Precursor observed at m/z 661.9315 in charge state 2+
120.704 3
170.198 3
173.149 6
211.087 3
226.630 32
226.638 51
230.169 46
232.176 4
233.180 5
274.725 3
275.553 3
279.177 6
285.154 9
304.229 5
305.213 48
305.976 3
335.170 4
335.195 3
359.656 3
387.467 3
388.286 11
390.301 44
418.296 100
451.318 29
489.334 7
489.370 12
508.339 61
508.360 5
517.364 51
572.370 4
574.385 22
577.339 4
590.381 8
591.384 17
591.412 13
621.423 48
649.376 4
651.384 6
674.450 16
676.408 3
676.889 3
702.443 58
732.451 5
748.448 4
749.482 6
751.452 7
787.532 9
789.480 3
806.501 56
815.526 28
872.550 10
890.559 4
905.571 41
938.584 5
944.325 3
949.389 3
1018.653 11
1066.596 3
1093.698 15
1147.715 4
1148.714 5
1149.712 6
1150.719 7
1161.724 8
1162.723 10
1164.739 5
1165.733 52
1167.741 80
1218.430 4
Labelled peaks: 285.154 = internal-VGQ, 305.213 = whole tag, 390.301 = a1, 418.296 = b1, 451.318 = y1, 489.370 = a2, 508.339 = y2, 517.364 = b2, 574.385 = b3, 621.423 = y3, 674.450 = a4, 702.443 = b4, 732.451 = y4-NH3, 749.482 = y4, 787.532 = a5, 789.480 = y5-NH3, 806.501 = y5, 815.526 = b5, 872.550 = b6, 905.571 = y6
Rank 1: (+304.21)-LVGQLGK(+304.21) (prob. 99%)
Modified residues: a TMTpro tag on the N-terminus and a TMTpro tag on K7
Calculated monoisotopic mass: 1321.8579 Da
Mass error: -7.1 ppm
Matched intensity: 56%
Cleavages seen: 6 of 6
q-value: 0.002
Source protein: Acetyl-CoA carboxylase 2 (Acacb, E9Q4Z2)
Protein's organism: Mus musculus
Observed mass: 1321.848 Da
Order taken from the database: none

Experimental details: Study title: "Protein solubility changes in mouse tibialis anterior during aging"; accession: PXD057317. Taxonomy: Mus musculus. Tissue fractions run on short SDS gels, in-gel trypsin digestion, 18-plex TMT labelling, pooled, basic pH reverse-phase HPLC fractionation, nano C18 LC-MS/MS (90 min) on Orbitrap Exploris 480, data-dependent HCD. Recorded for this sample: material: tibialis anterior muscle; fraction: 30. The digesting enzyme was trypsin. Instrument and fragmentation method: Orbitrap Exploris 480, HCD.